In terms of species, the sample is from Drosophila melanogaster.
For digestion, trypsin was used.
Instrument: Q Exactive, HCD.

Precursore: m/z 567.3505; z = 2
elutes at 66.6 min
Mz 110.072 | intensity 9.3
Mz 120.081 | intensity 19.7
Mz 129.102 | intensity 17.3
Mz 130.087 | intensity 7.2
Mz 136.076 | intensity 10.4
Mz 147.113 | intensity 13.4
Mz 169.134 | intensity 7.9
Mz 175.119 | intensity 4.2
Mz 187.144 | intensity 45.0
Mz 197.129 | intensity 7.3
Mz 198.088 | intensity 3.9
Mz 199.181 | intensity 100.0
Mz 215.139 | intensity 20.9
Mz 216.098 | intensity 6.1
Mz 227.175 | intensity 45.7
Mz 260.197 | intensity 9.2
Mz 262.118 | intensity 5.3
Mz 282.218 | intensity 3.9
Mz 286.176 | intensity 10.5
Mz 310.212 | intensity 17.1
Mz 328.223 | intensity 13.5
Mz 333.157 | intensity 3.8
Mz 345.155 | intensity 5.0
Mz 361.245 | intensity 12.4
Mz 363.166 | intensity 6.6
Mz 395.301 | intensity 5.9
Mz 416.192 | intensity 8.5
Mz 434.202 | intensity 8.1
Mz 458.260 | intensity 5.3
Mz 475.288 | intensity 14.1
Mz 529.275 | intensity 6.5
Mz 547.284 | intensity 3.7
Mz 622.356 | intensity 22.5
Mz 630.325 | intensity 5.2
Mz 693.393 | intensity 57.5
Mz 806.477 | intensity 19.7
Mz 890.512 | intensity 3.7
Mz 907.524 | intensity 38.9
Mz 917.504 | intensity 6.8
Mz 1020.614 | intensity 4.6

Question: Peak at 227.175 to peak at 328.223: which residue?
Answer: The two peaks differ by 101.048; this matches threonine (T), residue mass 101.048.

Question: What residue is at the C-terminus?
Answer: Lysine, i.e. K.

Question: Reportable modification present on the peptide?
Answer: No modification to report.

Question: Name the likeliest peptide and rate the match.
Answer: LLTIAFNTLK
ID confidence: 0.99

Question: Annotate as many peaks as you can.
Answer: y1 (147.113); y2 (260.197); y3 (361.245); y4 (475.288); y5 (622.356); y6 (693.393); y7 (806.477); y8 (907.524); y9 (1020.614); b2 (227.175); b3 (328.223); y1-H2O (129.102); y1-NH3 (130.087); y4-NH3 (458.260); b3-H2O (310.212); a2 (199.181); internal LT-CO (187.144); internal LT-H2O (197.129); internal NT-H2O (198.088); internal LT (215.139); internal NT (216.098); internal FN (262.118); internal TIA (286.176); internal AFN (333.157); internal FNT-H2O (345.155); internal FNT (363.166); internal AFNT (434.202); immonium F (120.081)

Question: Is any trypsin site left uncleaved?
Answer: No missed cleavages.

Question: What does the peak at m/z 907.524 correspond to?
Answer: The signal at m/z 907.524 corresponds to y8, namely the last 8 residues (TIAFNTLK), charge 1+.

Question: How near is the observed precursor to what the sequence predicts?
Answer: Calculated m/z: 567.3501; error: +0.8 ppm.